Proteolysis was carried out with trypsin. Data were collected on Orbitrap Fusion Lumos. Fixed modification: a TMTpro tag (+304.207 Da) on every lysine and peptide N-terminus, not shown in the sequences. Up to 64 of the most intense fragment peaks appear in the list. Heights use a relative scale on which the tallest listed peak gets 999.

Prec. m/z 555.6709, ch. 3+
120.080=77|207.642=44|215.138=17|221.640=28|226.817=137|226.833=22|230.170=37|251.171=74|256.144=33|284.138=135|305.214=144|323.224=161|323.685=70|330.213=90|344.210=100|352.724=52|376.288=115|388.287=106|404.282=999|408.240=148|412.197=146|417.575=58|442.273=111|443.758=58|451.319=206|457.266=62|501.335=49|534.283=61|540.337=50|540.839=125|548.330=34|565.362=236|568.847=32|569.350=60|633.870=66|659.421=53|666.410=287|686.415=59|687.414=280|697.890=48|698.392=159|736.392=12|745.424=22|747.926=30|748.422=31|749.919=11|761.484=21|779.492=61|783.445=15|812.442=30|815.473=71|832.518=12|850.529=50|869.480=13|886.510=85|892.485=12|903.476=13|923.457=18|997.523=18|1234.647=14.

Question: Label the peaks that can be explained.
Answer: 451.319 (y1 +K), 565.362 (y2 +N), 666.410 (y3 +T), 779.492 (y4 +L), 850.529 (y5 +A), 404.282 (b1 +V), 501.335 (b2 +P), 687.414 (b3 +W), 815.473 (b4 +Q), 886.510 (b5 +A), 548.330 (y2-NH3), 761.484 (y4-H2O), 832.518 (y5-H2O), 869.480 (b5-NH3), 376.288 (a1), 659.421 (a3), 215.138 (internal LT), 256.144 (internal PW-CO), 284.138 (internal PW), 412.197 (internal PWQ), 305.214 (intact tag)

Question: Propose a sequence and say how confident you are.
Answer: VPWQALTNK
Assignment confidence: 0.99
Alternative assignments: none close

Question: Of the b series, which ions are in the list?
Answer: b1, b2, b3, b4 and b5.

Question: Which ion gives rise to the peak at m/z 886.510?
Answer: The ion b5 accounts for m/z 886.510: the first 5 residues (VPWQA), charge 1+.

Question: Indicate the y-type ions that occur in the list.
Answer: y1, y2, y3, y4 and y5.